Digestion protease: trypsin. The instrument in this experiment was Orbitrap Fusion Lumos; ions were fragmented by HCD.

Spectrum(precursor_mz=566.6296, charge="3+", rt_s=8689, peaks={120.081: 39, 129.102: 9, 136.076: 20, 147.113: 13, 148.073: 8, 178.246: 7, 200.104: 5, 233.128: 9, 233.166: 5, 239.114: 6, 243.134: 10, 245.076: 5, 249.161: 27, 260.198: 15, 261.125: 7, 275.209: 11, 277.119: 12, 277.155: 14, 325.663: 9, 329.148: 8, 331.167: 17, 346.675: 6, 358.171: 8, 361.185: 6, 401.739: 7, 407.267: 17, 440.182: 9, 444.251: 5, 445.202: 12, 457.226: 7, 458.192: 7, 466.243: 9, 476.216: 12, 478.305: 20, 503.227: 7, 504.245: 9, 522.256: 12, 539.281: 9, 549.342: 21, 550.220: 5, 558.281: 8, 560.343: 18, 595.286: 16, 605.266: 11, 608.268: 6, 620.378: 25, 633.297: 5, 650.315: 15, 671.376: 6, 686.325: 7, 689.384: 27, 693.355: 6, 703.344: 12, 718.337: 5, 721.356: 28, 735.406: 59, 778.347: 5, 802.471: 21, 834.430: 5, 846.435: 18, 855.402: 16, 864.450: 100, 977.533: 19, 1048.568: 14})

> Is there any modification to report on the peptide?
No, none.

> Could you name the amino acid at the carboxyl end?
K (lysine).

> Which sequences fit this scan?
YLSSAQAIEDAAAFIK
Confidence in the match: near certain

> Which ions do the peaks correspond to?
864.450 = y8; 735.406 = y7; 120.081 = F immonium; 721.356 = b7; 249.161 = a2; 620.378 = y6; 549.342 = y5; 136.076 = Y immonium; 478.305 = y4; 977.533 = y9; 846.435 = y8-H2O; 407.267 = y3; 650.315 = b6; 260.198 = y2; 277.155 = b2; 1048.568 = y10; 147.113 = y1; 522.256 = b5; 703.344 = b7-H2O; 243.134 = IE internal; 129.102 = y1-H2O; 504.245 = b5-H2O; 329.148 = DAAA internal; 358.171 = SAQA internal; 361.185 = AAAF internal; 693.355 = a7; 245.076 = ED internal; 633.297 = b6-NH3; 200.104 = AQ internal; 834.430 = b8